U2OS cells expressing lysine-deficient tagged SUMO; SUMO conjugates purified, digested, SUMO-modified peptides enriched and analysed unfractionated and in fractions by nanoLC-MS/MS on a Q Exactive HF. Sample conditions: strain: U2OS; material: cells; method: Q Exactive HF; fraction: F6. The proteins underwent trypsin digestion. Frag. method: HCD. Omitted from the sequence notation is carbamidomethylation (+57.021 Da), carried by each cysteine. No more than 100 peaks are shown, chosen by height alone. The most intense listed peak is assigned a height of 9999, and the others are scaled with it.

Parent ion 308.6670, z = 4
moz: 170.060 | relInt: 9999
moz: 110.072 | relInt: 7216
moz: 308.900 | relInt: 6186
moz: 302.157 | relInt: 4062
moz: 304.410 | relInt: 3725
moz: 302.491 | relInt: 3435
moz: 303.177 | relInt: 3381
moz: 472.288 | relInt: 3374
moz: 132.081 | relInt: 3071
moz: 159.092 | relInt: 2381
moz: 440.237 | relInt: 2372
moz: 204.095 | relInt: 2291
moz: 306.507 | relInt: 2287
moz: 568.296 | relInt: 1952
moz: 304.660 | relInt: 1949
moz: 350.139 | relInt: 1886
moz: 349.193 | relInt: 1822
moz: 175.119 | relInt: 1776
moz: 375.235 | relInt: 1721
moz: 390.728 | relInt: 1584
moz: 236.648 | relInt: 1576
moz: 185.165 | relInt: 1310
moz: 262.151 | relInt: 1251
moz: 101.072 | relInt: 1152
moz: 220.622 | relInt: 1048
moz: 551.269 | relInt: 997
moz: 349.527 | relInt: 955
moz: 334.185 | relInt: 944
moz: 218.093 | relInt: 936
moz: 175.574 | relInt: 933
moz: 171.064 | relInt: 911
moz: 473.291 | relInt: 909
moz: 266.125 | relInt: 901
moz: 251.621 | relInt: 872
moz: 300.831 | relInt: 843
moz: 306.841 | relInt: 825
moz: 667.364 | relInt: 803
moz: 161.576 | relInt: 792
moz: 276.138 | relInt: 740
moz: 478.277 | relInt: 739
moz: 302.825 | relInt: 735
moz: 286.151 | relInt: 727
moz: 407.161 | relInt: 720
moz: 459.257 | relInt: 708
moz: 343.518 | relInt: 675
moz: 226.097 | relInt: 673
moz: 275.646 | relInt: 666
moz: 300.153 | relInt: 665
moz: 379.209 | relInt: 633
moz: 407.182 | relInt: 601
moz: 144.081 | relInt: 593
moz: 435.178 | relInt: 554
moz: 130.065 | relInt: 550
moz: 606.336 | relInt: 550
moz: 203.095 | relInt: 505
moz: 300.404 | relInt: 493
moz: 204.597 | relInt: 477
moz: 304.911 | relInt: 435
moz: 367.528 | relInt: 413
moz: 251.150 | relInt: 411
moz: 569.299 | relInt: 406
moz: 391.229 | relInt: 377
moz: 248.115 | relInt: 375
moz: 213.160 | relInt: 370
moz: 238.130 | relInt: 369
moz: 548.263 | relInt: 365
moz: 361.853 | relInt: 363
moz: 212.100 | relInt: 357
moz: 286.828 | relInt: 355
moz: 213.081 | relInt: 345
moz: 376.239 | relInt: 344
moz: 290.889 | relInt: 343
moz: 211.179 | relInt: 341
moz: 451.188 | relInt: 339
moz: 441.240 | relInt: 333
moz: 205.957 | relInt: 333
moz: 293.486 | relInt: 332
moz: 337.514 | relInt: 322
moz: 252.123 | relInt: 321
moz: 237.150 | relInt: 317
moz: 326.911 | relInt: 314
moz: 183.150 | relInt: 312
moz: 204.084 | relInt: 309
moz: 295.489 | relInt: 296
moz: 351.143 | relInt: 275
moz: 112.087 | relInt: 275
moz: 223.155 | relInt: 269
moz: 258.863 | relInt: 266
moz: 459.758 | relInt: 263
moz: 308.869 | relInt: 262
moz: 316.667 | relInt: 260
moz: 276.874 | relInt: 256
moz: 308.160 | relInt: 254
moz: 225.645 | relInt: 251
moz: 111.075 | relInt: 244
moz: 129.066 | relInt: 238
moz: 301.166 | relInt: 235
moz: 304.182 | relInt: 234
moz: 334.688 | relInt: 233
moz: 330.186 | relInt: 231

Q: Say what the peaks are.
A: y1+ 175.119, y2+ 303.177, y3+ 440.237, y3++ 220.622, y4+ 568.296, y5+ 667.364, y5++ 334.185, y6++ 390.728, y7++ 459.257, y7+++ 306.507, y8+++ 330.186, y9+++ 349.193, y2-NH3+ 286.151, y4-NH3+ 551.269, y4-NH3++ 276.138, b2-H2O+ 226.097, p-NH3++++ 304.410, internal-GAH 266.125, internal-GAHL 379.209, internal-HLVQ 478.277, imm. Q 101.072, imm. H 110.072, imm. R-NH3 112.087, imm. W 159.092, imm. H iso1 111.075, y2+ iso1 304.182, p-NH3++++ iso1 304.660, p-NH3++++ iso2 304.911, y7+++ iso1 306.841, y5++ iso1 334.688, y9+++ iso1 349.527, y6++ iso1 391.229, y3+ iso1 441.240, y7++ iso1 459.758, y4+ iso1 569.299

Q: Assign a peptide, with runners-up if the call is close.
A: WGAHLVQHQR, very strong

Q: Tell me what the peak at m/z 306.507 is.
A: m/z: 306.507 | Ion: y7+++ | Description: the last 7 residues (HLVQHQR), charge 3+

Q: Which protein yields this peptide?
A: Zinc finger protein 232 (ZNF232, Q9UNY5), residues 370 to 379.